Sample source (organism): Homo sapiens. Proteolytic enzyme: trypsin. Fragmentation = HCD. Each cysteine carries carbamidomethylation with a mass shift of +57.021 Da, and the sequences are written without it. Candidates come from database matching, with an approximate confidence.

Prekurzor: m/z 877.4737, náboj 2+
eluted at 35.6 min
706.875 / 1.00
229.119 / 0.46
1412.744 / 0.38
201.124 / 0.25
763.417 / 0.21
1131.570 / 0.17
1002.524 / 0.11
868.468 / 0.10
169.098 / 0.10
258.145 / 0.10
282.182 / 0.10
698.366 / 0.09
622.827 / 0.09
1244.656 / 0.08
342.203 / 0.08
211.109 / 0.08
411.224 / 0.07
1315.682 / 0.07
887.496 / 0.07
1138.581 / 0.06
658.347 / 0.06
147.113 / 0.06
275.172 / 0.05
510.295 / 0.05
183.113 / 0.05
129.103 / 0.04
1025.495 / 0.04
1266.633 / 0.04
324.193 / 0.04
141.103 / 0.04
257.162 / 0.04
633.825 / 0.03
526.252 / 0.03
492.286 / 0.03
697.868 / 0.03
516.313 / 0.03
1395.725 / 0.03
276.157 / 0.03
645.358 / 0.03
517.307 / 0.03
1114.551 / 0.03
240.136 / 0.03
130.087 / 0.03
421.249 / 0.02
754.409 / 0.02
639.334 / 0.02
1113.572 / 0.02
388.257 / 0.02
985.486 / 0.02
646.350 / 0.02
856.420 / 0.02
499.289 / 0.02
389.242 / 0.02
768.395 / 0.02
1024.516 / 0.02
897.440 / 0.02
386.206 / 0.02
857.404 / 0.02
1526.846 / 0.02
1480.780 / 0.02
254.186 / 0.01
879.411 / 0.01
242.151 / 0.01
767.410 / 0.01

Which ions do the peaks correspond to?
147.11 -> y1, 275.17 -> y2, 388.26 -> y3, 516.31 -> y4, 645.36 -> y5, 887.50 -> y7, 1002.52 -> y8, 1131.57 -> y9, 1244.66 -> y10, 622.83 -> y10 2+, 1315.68 -> y11, 658.35 -> y11 2+, 1412.74 -> y12, 706.88 -> y12 2+, 763.42 -> y13 2+, 229.12 -> b2, 342.20 -> b3, 510.30 -> b5, 129.10 -> y1-H2O, 130.09 -> y1-NH3, 257.16 -> y2-H2O, 258.15 -> y2-NH3, 499.29 -> y4-NH3, 1114.55 -> y9-NH3, 1395.73 -> y12-NH3, 697.87 -> y12-H2O 2+, 698.37 -> y12-NH3 2+, 754.41 -> y13-H2O 2+, 211.11 -> b2-H2O, 324.19 -> b3-H2O, 421.25 -> b4-H2O, 492.29 -> b5-H2O, 201.12 -> a2, 868.47 -> precursor-H2O 2+, 141.10 -> internal PA-CO, 169.10 -> internal PA, 242.15 -> internal QI, 282.18 -> internal LPA, 386.21 -> internal KEQ, 411.22 -> internal PALE, 526.25 -> internal PALEN(+0.98)

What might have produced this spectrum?
EVLPALEN(+0.98)NKEQIQK - 95%

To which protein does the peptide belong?
Prefoldin subunit 2 (PFDN2, Q9UHV9), residues 85 to 99.